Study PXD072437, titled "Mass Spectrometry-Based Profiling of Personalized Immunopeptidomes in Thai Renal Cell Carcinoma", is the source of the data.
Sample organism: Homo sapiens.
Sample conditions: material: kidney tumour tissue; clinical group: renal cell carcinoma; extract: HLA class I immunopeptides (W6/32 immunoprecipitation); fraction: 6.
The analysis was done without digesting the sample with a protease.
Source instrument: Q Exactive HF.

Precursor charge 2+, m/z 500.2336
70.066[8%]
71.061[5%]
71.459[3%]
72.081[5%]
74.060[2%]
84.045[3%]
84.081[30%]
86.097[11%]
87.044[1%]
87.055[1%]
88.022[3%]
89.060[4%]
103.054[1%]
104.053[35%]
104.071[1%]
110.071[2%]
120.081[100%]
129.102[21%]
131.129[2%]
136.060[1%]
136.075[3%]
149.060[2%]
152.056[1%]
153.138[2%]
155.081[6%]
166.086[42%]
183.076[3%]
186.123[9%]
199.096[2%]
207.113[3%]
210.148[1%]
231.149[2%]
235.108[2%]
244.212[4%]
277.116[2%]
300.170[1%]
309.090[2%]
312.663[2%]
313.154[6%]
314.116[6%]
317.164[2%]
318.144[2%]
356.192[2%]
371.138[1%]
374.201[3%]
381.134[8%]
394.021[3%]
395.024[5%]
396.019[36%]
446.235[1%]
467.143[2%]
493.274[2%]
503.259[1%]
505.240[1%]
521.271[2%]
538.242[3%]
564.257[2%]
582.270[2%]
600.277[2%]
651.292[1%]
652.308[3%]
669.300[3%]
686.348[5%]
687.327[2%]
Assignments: [(166.086, "y1"), (313.154, "y2"), (686.348, "y6"), (183.076, "b2"), (314.116, "b3"), (371.138, "b4"), (600.277, "b6"), (582.270, "b6-H2O"), (669.300, "b7-H2O"), (84.045, "a1"), (155.081, "a2"), (186.123, "internal GK"), (207.113, "internal SF-CO"), (235.108, "internal SF"), (317.164, "internal MGK"), (374.201, "internal GKTS"), (74.060, "imm(T)"), (84.081, "imm(K-NH3)"), (104.053, "imm(M)"), (120.081, "imm(F)")]
Match: [Gln->pyro-Glu]-QAMGKTSFF
Confidence in the match: secure
Modified residues: cyclisation to pyroglutamate on the N-terminus
Formula: C46H66N10O13S
Calculated mass: 998.4532 Da
Bonds covered: 6 of 8
From protein: Cytokine-like nuclear factor N-PAC (GLYR1, Q49A26)
Protein positions: 418-426
Organism: Homo sapiens
Observed mass: 998.453 Da
Order not shown by the fragments: Q1-A2, K5-T6